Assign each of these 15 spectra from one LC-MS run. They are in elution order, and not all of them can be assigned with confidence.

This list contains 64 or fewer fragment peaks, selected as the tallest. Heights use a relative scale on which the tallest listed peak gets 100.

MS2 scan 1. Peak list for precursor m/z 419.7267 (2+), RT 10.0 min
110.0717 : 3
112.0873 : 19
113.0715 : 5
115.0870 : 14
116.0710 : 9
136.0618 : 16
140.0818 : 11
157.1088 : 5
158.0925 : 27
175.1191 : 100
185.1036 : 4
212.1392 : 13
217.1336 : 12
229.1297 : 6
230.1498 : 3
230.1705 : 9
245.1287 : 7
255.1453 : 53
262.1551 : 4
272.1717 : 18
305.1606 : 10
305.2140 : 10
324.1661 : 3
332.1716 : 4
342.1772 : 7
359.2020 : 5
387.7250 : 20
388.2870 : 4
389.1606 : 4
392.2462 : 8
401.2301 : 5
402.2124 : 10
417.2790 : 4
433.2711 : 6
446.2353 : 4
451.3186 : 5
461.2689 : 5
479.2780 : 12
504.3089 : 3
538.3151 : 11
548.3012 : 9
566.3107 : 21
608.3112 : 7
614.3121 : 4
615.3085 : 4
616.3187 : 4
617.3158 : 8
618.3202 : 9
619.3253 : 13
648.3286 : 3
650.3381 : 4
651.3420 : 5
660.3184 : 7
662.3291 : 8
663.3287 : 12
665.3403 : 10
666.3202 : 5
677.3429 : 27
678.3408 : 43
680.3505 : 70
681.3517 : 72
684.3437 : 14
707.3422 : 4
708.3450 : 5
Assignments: no ion series assigned
ID: no confident match

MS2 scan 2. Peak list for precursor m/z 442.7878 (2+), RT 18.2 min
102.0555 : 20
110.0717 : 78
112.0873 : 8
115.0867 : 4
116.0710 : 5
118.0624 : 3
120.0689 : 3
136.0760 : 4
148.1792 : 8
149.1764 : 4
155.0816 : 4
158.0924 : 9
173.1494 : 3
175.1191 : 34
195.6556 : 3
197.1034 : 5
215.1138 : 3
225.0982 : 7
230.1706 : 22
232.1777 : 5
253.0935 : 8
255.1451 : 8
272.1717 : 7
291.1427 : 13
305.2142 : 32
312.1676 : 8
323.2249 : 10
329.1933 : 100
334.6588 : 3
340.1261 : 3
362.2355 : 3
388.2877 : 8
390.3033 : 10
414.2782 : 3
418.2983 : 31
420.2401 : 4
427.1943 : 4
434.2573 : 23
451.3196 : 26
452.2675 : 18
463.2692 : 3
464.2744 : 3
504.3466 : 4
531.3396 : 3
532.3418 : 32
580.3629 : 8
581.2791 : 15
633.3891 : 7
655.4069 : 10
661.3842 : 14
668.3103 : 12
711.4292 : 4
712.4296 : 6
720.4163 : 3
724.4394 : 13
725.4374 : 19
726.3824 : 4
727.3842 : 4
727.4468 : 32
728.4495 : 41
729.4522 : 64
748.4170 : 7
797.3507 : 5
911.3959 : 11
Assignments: no ion series assigned
ID: unknown
Some peaks fit a peptide that may have been co-isolated: (tmtpro)-LNESHDGPR (3+), giving y1 175.12, y2 272.17, y3 329.19, b2 532.34, y5 581.28, b3 661.38, y6 668.31, b4 748.42, y7 797.35, y8 911.40

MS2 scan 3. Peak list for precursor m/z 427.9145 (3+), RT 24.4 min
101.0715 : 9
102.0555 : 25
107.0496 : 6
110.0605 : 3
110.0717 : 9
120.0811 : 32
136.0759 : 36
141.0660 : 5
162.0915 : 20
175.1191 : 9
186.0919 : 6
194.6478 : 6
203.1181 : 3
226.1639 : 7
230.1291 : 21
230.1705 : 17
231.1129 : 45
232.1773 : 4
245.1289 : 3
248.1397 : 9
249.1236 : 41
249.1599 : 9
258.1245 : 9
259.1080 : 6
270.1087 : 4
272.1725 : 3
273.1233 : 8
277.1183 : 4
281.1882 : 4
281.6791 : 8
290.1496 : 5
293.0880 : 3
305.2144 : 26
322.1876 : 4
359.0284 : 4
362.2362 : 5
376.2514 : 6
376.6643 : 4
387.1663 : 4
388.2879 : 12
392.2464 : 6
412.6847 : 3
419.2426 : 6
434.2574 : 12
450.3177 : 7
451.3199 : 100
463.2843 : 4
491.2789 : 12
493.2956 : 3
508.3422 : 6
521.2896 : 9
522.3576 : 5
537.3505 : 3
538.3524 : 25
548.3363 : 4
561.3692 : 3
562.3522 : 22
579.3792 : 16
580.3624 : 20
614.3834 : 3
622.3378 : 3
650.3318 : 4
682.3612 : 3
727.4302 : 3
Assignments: no ion series assigned
ID: not identified

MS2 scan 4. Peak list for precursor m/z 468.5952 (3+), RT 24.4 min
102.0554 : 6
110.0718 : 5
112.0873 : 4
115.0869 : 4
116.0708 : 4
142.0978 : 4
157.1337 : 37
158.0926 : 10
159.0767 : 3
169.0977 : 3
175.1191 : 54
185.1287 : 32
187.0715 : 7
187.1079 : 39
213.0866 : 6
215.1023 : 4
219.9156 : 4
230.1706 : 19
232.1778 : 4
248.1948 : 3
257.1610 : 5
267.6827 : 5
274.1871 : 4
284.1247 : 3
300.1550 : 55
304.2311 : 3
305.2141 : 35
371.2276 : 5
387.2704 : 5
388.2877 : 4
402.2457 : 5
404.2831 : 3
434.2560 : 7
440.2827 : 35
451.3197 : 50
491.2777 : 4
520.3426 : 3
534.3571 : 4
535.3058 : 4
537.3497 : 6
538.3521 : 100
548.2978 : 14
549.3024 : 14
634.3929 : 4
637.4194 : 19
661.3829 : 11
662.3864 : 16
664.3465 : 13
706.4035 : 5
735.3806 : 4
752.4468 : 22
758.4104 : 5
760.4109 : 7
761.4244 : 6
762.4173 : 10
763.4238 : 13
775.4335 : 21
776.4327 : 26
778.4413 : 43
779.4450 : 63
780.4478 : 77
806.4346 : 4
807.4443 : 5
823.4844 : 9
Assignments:
y1 +K(tmtpro): 451.32
b1 +(tmtpro)-E: 434.26
b2 +T: 535.31
b3 +E: 664.35
b4 +A: 735.38
y2-CH4SO: 534.36
Imm-E: 102.06
cleaved tag: 305.21
ID: (tmtpro)-ETEAAM(ox)K(tmtpro)
Confidence: 80%
Other possibilities: none found

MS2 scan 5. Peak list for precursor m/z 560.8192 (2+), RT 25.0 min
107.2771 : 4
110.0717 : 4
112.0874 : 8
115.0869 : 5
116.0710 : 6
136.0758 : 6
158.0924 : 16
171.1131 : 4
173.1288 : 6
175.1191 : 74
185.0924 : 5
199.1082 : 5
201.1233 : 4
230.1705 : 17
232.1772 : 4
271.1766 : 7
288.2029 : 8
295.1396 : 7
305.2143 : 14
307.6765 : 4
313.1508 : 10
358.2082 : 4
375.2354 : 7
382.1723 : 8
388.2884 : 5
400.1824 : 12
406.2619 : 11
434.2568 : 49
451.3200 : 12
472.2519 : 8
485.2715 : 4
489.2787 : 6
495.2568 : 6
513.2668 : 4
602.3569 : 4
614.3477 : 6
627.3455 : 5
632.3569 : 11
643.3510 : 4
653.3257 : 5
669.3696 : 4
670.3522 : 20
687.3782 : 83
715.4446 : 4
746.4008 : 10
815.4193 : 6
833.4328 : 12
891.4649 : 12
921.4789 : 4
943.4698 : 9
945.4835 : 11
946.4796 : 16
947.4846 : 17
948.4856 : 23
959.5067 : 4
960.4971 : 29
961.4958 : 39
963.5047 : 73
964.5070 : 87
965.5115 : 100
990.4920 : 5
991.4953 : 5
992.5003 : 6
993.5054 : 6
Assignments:
y1 +R: 175.12
y2 +L: 288.20
y3 +S: 375.24
y4 +N: 489.28
y6 +PT: 687.38
b1 +(tmtpro)-E: 434.26
b3 +PT: 632.36
b4 +N: 746.40
b5 +S: 833.43
y1-NH3: 158.09
y2-NH3: 271.18
y3-NH3: 358.21
y4-NH3: 472.25
y6-H2O: 669.37
y6-NH3: 670.35
b3-H2O: 614.35
b5-H2O: 815.42
a1: 406.26
internal PTN-H2O: 295.14
internal PTN: 313.15
internal PTNS: 400.18
internal PTNSL: 513.27
Imm-R-NH3: 112.09
cleaved tag: 305.21
ID: (tmtpro)-EPTNSLR
Confidence: 80%
Other possibilities: none found

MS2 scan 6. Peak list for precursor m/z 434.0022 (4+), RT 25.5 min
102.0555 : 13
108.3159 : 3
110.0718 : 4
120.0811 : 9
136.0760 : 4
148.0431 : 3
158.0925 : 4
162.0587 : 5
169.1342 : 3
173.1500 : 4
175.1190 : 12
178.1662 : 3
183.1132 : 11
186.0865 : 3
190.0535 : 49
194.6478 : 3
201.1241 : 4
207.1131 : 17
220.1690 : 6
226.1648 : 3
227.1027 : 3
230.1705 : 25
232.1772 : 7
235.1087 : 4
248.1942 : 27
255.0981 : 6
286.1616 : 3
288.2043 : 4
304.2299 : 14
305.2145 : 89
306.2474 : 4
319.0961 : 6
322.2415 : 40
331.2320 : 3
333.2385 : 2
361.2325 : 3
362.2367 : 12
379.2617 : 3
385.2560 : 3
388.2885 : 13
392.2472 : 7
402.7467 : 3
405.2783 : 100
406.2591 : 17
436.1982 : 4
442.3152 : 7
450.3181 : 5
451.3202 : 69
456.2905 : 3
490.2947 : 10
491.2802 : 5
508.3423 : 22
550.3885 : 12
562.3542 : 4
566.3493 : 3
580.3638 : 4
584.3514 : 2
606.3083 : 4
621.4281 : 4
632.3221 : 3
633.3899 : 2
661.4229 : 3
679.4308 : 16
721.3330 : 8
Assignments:
y1 +K(tmtpro): 451.32
y1++: 226.16
y2++ +K(tmtpro): 442.32
b1 +(tmtpro)-G: 362.24
b2 +E: 491.28
b3 +D: 606.31
b4 +D: 721.33
Imm-E: 102.06
cleaved tag: 305.21
ID: (tmtpro)-GEDDEK(tmtpro)K(tmtpro)
Confidence: 90%
Other possibilities: none found
Calculated mass: 1731.9825 Da | Mass error: -1.6 ppm | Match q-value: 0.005

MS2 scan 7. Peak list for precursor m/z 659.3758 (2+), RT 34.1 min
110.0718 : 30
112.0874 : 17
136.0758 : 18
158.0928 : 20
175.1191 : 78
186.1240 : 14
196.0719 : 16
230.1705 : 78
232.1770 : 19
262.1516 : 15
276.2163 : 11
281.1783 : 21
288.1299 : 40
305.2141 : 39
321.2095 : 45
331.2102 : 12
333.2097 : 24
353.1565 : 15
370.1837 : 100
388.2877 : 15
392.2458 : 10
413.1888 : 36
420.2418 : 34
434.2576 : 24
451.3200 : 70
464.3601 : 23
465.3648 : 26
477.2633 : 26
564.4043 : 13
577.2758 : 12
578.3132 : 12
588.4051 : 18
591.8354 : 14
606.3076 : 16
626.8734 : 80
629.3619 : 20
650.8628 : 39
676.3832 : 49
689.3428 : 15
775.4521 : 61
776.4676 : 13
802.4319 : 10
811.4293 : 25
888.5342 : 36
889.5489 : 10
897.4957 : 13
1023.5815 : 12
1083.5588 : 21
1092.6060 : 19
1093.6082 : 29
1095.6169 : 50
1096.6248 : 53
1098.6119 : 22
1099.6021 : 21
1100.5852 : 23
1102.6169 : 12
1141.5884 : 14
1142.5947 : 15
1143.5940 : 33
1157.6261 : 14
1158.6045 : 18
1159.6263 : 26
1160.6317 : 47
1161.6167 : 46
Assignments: no ion series assigned
ID: unknown

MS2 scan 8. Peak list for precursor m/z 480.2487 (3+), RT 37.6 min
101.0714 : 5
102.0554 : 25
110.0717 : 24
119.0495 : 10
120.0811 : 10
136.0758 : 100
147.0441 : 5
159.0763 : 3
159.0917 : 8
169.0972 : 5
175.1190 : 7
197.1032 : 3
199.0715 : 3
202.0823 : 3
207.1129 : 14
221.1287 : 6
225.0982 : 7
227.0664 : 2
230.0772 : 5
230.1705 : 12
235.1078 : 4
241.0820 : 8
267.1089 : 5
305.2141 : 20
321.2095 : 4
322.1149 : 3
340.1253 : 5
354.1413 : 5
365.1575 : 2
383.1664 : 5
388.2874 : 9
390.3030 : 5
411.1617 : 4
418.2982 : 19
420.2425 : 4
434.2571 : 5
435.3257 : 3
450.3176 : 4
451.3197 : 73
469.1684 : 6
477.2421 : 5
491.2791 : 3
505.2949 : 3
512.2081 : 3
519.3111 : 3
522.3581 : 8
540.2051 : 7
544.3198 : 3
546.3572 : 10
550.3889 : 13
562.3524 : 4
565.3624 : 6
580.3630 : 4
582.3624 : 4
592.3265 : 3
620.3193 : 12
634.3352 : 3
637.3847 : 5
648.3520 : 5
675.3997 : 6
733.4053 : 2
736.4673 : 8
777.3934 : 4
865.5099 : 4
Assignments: no ion series assigned
ID: unidentified

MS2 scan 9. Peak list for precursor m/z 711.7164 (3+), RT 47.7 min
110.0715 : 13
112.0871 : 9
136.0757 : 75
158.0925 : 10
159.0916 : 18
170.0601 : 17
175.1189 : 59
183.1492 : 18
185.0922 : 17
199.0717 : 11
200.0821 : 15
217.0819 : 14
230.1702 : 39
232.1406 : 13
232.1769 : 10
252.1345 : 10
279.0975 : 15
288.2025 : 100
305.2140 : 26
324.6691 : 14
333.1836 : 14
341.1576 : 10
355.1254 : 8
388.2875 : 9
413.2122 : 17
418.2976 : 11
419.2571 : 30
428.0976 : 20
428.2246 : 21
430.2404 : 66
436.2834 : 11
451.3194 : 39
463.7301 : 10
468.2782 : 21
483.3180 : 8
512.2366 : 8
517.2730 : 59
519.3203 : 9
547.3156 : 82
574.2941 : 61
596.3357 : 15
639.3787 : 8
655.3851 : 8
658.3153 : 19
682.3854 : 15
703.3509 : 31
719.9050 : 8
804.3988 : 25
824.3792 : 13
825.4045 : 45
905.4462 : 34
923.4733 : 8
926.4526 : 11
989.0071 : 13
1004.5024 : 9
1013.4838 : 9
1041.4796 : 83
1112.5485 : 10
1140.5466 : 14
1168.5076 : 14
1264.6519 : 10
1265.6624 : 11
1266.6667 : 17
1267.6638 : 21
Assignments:
y1 +R: 175.12
y2 +I: 288.20
y6: 824.38
y9 +TQD: 1168.51
b3++ +(tmtpro)-K(tmtpro)ID: 483.32
b6++ +TQD: 655.39
b7++ +E: 719.91
b10++ +YED: 923.47
y1-NH3: 158.09
Imm-R-NH3: 112.09
Imm-Y: 136.08
cleaved tag: 305.21
ID: (tmtpro)-K(tmtpro)IDTQDEYEDIR
Confidence: 70%
Other possibilities: none found

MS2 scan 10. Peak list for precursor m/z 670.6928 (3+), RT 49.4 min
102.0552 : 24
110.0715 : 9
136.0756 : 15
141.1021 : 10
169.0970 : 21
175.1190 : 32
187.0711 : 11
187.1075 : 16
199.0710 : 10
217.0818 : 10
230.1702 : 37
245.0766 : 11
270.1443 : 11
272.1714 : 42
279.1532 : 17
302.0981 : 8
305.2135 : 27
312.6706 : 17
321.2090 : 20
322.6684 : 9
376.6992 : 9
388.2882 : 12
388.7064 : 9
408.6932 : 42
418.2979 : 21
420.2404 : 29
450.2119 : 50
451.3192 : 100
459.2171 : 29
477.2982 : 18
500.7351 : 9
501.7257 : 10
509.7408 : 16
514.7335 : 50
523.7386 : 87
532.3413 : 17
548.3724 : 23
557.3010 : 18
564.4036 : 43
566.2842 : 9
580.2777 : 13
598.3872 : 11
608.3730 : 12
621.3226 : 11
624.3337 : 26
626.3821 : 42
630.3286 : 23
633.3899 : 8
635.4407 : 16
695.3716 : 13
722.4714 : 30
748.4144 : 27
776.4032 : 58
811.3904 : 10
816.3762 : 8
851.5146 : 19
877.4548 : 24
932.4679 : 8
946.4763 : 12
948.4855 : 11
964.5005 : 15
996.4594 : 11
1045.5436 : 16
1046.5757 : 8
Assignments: no ion series assigned
ID: unassigned
Some peaks fit a peptide that may have been co-isolated: (tmtpro)-LNTDESPATPGQYGVR (3+), giving y1 175.12, b2 532.34, b3 633.39, b4 748.41, y7 776.40, b5 877.45, y9 948.49, y10 1045.54

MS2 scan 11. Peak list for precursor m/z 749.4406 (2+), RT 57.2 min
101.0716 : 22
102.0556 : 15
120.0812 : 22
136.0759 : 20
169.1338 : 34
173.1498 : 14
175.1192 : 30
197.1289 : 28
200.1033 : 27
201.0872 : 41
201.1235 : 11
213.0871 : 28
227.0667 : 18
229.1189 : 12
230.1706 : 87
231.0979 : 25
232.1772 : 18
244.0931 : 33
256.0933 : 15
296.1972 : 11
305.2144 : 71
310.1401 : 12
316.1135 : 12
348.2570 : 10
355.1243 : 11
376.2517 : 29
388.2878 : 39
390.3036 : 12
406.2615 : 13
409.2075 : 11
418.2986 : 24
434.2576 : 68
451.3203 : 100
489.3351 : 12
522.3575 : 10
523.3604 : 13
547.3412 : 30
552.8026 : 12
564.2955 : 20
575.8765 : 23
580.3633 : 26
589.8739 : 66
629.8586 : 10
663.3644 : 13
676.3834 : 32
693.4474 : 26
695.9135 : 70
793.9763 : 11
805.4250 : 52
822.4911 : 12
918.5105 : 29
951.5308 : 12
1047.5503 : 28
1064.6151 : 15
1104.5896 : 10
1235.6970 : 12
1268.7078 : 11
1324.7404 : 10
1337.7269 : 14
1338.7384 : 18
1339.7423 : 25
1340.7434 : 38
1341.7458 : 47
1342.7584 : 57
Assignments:
y1 +K(tmtpro): 451.32
y2 +E: 580.36
y3 +L: 693.45
y4 +E: 822.49
y5 +E: 951.53
y6 +L: 1064.62
b1 +(tmtpro)-E: 434.26
b2 +L: 547.34
b3 +E: 676.38
b4 +E: 805.43
b5 +L: 918.51
b6 +E: 1047.55
a1: 406.26
Imm-E: 102.06
cleaved tag: 305.21
ID: (tmtpro)-ELEELEK(tmtpro)
Confidence: 65%
Other possibilities: (tmtpro)-EIEELEK(tmtpro), 20%
I/L variants: identical fragment masses.

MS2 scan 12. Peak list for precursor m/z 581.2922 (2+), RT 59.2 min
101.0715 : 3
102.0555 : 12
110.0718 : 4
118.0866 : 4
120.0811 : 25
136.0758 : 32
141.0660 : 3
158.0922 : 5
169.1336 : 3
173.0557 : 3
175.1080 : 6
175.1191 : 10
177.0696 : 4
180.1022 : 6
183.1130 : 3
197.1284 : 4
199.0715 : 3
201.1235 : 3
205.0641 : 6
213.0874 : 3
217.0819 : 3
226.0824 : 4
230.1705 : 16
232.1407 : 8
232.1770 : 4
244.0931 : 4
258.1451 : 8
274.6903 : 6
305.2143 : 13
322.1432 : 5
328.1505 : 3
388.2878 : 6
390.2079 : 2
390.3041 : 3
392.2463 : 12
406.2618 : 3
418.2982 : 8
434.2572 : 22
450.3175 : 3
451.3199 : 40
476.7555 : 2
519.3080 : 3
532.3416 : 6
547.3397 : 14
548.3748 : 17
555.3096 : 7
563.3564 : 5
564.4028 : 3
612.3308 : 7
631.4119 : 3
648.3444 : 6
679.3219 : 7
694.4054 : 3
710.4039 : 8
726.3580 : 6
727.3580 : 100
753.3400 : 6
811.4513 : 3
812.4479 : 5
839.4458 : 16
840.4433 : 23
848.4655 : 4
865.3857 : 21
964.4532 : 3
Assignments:
y1 +V: 118.09
y2 +G: 175.11
y3 +M(ox): 322.14
b1 +(tmtpro)-S: 392.25
b2 +Y: 555.31
b3 +G: 612.33
b4 +D: 727.36
b5 +L: 840.44
y3-CH4SO: 258.15
a5: 812.45
Imm-Y: 136.08
cleaved tag: 305.21
ID: (tmtpro)-SYGDLM(ox)GV
Confidence: 90%
Other possibilities: none found
Calculated mass: 1160.5708 Da | Mass error: -0.8 ppm | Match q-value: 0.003

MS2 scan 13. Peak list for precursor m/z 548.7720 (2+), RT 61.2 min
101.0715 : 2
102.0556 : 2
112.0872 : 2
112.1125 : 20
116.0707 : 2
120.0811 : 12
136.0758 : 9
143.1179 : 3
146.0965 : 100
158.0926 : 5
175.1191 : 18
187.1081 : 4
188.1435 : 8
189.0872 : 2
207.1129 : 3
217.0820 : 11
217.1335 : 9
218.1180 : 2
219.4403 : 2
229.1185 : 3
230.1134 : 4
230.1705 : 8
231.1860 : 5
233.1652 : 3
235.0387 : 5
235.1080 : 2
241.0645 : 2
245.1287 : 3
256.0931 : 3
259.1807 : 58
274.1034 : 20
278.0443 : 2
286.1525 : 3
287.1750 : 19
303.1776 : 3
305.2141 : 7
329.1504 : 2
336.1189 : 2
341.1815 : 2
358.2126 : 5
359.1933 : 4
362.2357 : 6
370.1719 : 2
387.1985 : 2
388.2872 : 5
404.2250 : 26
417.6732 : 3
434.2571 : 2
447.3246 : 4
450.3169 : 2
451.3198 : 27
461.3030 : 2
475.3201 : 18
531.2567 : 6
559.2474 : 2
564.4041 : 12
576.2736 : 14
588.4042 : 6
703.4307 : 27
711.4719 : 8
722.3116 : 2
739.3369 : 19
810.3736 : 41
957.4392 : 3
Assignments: no ion series assigned
ID: not identified

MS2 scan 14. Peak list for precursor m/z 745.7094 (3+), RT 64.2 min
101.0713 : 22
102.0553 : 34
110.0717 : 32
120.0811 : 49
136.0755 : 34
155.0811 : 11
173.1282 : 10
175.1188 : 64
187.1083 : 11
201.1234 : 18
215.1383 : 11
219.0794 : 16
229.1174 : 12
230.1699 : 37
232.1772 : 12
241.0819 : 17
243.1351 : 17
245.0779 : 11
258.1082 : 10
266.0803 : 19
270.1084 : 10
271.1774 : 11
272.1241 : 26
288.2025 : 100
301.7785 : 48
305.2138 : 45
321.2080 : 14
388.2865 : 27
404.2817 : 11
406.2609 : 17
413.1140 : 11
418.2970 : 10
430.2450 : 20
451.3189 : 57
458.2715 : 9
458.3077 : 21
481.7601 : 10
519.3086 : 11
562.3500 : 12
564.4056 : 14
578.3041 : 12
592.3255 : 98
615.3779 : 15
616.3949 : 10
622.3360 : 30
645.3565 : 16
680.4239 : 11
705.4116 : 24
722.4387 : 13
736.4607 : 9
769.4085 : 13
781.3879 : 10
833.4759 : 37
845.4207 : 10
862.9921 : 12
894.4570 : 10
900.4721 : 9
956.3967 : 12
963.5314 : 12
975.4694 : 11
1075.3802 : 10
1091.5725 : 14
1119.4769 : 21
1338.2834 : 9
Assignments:
y2 +C(cam)S: 266.08
y3 +M(ox): 413.11
b1 +(tmtpro)-T: 406.26
b3 +GE: 592.33
b4 +L: 705.41
b5 +Q: 833.48
b7 +EE: 1091.57
Imm-Q: 101.07
Imm-E: 102.06
cleaved tag: 305.21
ID: (tmtpro)-TGELQEEVEK(tmtpro)AM(ox)C(cam)S
Confidence: 70%
Other possibilities: none found

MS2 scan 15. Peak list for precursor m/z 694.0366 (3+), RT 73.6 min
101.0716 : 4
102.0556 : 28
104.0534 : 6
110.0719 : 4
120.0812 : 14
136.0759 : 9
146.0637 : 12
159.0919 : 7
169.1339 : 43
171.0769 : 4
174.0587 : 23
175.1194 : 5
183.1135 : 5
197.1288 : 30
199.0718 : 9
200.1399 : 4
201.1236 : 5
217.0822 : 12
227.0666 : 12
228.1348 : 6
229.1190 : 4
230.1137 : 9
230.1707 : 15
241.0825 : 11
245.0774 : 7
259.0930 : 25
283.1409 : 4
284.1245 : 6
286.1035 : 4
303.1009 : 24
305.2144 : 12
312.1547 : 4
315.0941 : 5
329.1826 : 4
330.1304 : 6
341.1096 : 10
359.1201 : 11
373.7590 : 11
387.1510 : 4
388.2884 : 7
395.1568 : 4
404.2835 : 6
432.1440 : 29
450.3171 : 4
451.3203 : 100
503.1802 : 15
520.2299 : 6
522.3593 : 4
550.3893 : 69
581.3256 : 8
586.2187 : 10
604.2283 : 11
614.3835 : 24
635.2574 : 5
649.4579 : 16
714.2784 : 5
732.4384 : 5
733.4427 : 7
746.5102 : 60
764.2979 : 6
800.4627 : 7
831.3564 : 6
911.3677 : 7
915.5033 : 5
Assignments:
y1 +K(tmtpro): 451.32
y2 +V: 550.39
y3 +V: 649.46
y4 +P: 746.51
y4++: 373.76
b1 +(ac)-M: 174.06
b2 +E: 303.10
b3 +E: 432.14
b4 +A: 503.18
b5 +T: 604.23
b7 +QV: 831.36
b5-H2O: 586.22
b6-H2O: 714.28
a1: 146.06
internal VP-CO: 169.13
internal VT-H2O: 183.11
internal VP: 197.13
internal SE-H2O: 199.07
internal QV-CO: 200.14
internal VT: 201.12
internal SE: 217.08
internal QV: 228.13
internal EV: 229.12
internal TQ: 230.11
internal EE-H2O: 241.08
internal EE: 259.09
internal TQV: 329.18
internal EEA: 330.13
Imm-Q: 101.07
Imm-E: 102.06
Imm-M: 104.05
cleaved tag: 305.21
ID: (ac)-MEEATQVTSSEVPVVK(tmtpro)
Confidence: 90%
Other possibilities: none found
Calculated mass: 2079.0730 Da | Mass error: +7.2 ppm | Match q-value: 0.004

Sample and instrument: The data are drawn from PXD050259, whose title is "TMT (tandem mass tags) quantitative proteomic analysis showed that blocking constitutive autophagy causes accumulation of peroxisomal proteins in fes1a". The sample was sourced from Arabidopsis thaliana. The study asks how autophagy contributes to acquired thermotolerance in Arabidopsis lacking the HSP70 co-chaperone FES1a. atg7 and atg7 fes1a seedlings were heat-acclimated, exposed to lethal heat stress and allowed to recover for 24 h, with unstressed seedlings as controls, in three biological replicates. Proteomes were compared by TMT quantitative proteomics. The peptides result from digestion with trypsin. Data were collected with HCD fragmentation on Q Exactive HF.